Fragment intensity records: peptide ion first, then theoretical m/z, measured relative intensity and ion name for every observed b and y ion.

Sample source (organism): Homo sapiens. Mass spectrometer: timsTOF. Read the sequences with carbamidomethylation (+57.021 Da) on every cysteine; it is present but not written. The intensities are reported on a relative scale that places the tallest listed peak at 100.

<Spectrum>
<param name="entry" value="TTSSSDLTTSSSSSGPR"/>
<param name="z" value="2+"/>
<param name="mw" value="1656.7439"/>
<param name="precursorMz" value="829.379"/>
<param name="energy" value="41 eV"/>
<mass_to_charge>203.103 272.172 416.225 579.226 590.289 677.321 692.310 764.353 793.357 865.401 894.405 966.449 1079.533 1281.592 1368.624</mass_to_charge>
<rel>63 66 100 49 50 62 45 10 63 74 58 42 25 20 93</rel>
<assignment>"b2" "y2" "y4" "b6" "y6" "y7" "b7" "y8" "b8" "y9" "b9" "y10" "y11" "y13" "y14"</assignment>
</Spectrum>

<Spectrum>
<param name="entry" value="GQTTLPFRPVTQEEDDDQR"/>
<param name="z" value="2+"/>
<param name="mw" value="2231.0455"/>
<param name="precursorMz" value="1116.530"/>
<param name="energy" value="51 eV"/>
<mass_to_charge>303.178 418.204 533.231 901.489 998.542</mass_to_charge>
<rel>97 82 100 47 14</rel>
<assignment>"y2" "y3" "y4" "b8" "b9"</assignment>
</Spectrum>

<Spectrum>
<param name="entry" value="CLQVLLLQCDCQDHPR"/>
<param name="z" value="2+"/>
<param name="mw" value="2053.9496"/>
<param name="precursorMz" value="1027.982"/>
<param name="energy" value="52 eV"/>
<mass_to_charge>402.181 409.231 501.249 524.258 614.333 652.316 727.417 812.347 927.374 1087.404 1215.463 1328.547 1441.631 1554.715</mass_to_charge>
<rel>68 50 6 100 38 33 78 16 32 18 7 20 27 8</rel>
<assignment>"b3" "y3" "b4" "y4" "b5" "y5" "b6" "y6" "y7" "y8" "y9" "y10" "y11" "y12"</assignment>
</Spectrum>

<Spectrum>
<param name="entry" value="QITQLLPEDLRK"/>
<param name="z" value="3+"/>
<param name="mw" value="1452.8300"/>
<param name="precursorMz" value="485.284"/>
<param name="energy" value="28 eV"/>
<mass_to_charge>343.198 379.214 416.298 471.256 531.325 584.340 757.420 870.504</mass_to_charge>
<rel>64 58 100 28 35 26 76 27</rel>
<assignment>"b3" "y6++" "y3" "b4" "y4" "b5" "y6" "y7"</assignment>
</Spectrum>

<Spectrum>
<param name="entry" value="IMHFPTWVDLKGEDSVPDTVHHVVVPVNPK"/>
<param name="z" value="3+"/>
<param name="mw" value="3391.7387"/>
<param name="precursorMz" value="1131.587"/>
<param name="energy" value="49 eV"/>
<mass_to_charge>358.208 382.191 529.259 554.330 663.388 752.466 769.428 851.535 862.478 1012.507 1127.534 1133.613 1191.127 1368.713 1432.751</mass_to_charge>
<rel>61 24 84 72 72 52 64 55 100 66 62 61 46 41 67</rel>
<assignment>"y3" "b3" "b4" "y5" "y12++" "y7" "y14++" "y8" "y16++" "b8" "b9" "y21++" "y22++" "b11" "y26++"</assignment>
</Spectrum>

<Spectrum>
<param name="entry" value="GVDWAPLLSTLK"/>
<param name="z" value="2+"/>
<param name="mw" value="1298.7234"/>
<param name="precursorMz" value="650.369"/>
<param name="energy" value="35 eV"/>
<mass_to_charge>448.277 458.203 529.241 561.361 771.497 842.535 1143.641</mass_to_charge>
<rel>33 61 60 90 100 54 88</rel>
<assignment>"y4" "b4" "b5" "y5" "y7" "y8" "y10"</assignment>
</Spectrum>

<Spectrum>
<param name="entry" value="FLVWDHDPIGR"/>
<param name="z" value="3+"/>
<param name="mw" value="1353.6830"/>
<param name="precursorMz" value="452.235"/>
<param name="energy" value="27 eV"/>
<mass_to_charge>347.685 405.199 442.277 498.238 547.773 557.304 604.315 661.334 694.363 809.390</mass_to_charge>
<rel>73 78 40 100 79 10 77 41 63 62</rel>
<assignment>"y6++" "y7++" "y4" "y8++" "y9++" "y5" "y10++" "b5" "y6" "y7"</assignment>
</Spectrum>